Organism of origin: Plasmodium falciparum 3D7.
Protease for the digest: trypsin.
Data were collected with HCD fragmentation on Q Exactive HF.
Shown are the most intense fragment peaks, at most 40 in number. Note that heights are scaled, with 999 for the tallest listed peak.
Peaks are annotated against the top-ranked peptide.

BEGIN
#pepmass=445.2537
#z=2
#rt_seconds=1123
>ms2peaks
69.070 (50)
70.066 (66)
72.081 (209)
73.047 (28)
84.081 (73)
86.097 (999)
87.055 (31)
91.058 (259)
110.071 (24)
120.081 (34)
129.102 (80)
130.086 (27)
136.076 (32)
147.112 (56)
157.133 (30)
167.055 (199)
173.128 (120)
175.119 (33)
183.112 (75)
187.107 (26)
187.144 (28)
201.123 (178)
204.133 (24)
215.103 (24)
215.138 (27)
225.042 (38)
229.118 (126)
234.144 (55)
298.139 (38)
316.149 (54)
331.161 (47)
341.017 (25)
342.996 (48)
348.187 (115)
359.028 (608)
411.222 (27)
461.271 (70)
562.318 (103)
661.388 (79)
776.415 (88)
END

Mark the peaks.
mz,ion
72.081,imm V
84.081,imm K-NH3
86.097,imm L/I
87.055,imm N
129.102,y1-H2O
130.086,y1-NH3
147.112,y1
187.107,int DV-CO
187.144,int TL-CO
201.123,a2
215.103,int DV
215.138,int TL
229.118,b2
234.144,y2
298.139,int DVT-H2O
316.149,int DVT
331.161,y3-NH3
348.187,y3
411.222,b4-H2O
461.271,y4
562.318,y5
661.388,y6
776.415,y7

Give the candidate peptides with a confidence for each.
IDVTLNSK (confidence 99%)

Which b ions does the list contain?
b2.